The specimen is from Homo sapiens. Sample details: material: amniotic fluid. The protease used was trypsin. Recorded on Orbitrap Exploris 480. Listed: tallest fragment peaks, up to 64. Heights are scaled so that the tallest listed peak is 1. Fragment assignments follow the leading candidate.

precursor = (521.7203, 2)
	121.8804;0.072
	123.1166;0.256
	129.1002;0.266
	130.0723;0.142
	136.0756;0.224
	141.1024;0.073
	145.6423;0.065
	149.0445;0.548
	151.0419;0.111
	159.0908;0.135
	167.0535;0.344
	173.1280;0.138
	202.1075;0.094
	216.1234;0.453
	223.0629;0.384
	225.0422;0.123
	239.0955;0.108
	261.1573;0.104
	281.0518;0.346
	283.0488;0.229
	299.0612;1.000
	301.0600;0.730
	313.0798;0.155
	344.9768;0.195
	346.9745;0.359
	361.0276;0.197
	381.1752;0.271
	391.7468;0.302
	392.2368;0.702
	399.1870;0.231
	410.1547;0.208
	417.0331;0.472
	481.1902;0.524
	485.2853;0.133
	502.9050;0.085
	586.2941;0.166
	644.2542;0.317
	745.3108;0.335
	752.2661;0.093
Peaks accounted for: 136.0756 [imm Y]; 261.1573 [y2]; 381.1752 [b4-H2O]; 399.1870 [b4]; 410.1547 [y3]; 481.1902 [y4]; 644.2542 [y5]; 745.3108 [y6]
Match: (-17.03)-QSVTYAC(+45.99)NK - very strong
Chemical formula: C43H67N11O15S2; Theoretical neutral mass: 1041.4260 Da; Matched intensity: 21%; Bond coverage: 5 of 8; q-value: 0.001; Source protein: Complement decay-accelerating factor (CD55, P08174); Protein's organism: Homo sapiens; Precursor neutral mass: 1041.426 Da